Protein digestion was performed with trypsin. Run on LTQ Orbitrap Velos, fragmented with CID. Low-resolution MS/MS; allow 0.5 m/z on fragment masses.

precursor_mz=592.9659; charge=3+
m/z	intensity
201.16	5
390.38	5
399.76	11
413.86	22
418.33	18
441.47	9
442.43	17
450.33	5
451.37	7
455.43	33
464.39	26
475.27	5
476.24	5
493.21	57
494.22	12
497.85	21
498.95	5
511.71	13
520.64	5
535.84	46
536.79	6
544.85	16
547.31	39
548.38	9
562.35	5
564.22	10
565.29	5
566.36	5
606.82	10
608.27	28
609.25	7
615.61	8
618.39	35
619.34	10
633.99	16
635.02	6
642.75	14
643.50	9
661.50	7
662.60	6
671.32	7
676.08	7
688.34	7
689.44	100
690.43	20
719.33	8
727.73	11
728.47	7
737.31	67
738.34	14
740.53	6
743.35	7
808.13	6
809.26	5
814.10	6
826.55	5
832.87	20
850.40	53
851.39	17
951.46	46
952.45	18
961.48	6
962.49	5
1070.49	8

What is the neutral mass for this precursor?
Neutral mass = 3 × (m/z − 1.00728) = 1775.876 Da.

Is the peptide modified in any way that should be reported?
Yes. What should be reported: an iTRAQ 8-plex tag on the N-terminus and carbamidomethylation on C10.

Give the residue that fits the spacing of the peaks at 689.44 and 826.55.
The separation is 137.11, consistent with histidine (H) at residue mass 137.06.

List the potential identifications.
  (+304.21)-LEAAHTLEDC(+57.02)ASR (prob. 99%)

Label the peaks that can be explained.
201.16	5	?
390.38	5	a1
399.76	11	?
413.86	22	b5^2+
418.33	18	b1
441.47	9	?
442.43	17	?
450.33	5	?
451.37	7	?
455.43	33	b6-H2O^2+
464.39	26	b6^2+
475.27	5	y4-H2O
476.24	5	?
493.21	57	y4
494.22	12	y4 isotope
497.85	21	?
498.95	5	?
511.71	13	?
520.64	5	?
535.84	46	y9-H2O^2+
536.79	6	?
544.85	16	y9^2+
547.31	39	b2
548.38	9	b2 isotope
562.35	5	?
564.22	10	?
565.29	5	?
566.36	5	?
606.82	10	y11-H2O^2+
608.27	28	y5
609.25	7	y5 isotope
615.61	8	?
618.39	35	b3
619.34	10	b3 isotope
633.99	16	b9-H2O^2+
635.02	6	?
642.75	14	b9^2+
643.50	9	?
661.50	7	?
662.60	6	?
671.32	7	?
676.08	7	?
688.34	7	?
689.44	100	b4
690.43	20	b4 isotope
719.33	8	y6-H2O
727.73	11	?
728.47	7	?
737.31	67	y6
738.34	14	y6 isotope
740.53	6	?
743.35	7	?
808.13	6	?
809.26	5	?
814.10	6	?
826.55	5	b5
832.87	20	?
850.40	53	y7
851.39	17	y7 isotope
951.46	46	y8
952.45	18	y8 isotope
961.48	6	?
962.49	5	?
1070.49	8	y9-H2O